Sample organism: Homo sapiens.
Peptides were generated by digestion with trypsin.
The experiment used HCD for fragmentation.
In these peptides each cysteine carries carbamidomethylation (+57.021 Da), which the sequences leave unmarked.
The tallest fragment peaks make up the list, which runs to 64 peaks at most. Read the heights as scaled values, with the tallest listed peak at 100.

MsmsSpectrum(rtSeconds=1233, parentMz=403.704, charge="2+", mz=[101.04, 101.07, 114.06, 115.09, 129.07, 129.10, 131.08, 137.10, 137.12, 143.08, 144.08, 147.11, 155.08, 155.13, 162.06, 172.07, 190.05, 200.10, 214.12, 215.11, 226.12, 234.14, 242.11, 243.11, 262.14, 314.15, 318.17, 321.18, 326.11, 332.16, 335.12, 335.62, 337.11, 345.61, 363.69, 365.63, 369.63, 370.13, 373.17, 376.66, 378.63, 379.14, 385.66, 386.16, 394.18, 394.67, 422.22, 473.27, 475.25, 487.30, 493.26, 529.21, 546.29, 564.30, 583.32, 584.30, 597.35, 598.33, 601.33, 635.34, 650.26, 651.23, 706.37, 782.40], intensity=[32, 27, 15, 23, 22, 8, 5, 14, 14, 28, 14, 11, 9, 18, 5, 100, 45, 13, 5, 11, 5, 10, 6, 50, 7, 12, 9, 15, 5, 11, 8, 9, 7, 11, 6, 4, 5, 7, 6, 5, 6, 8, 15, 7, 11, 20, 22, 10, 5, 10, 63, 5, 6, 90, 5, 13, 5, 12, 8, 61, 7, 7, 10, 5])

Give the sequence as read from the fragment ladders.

The precursor at m/z 403.704, charge 2+, has a neutral mass of 805.393 Da.

y series (read from the C-terminus; start 19.018, water plus a proton):
y1 147.11: +128.09 = K
y2 234.14: +87.03 = S
y3 321.18: +87.04 = S
y4 422.22: +101.04 = T
y5 493.26: +71.04 = A
y6 564.30: +71.04 = A
y7 635.34: +71.04 = A
y8 706.37: +71.03 = A
What is left from the last y ion to MH+: 100.03 = G with the terminal +43.01

Series: b; read from: N-terminus; start: a proton (1.007):
b1 101.04: +100.03 = G with the terminal +43.01
b2 172.07: +71.03 = A
b3 243.11: +71.04 = A
b4 314.15: +71.04 = A

Match = [+43.0058]-GAAAATSSK, mass (calc.) = 805.393 Da.

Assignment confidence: 0.99
Fragment matches: 147.11: y1; 234.14: y2; 321.18: y3; 422.22: y4; 493.26: y5; 564.30: y6; 635.34: y7; 318.17: y7^2; 706.37: y8; 101.04: b1; 172.07: b2; 243.11: b3; 314.15: b4; 129.10: y1-18; 475.25: y5-18; 546.29: y6-18; 144.08: a2; 215.11: a3; 115.09: internal AA-28; 143.08: internal AA; 214.12: internal AAA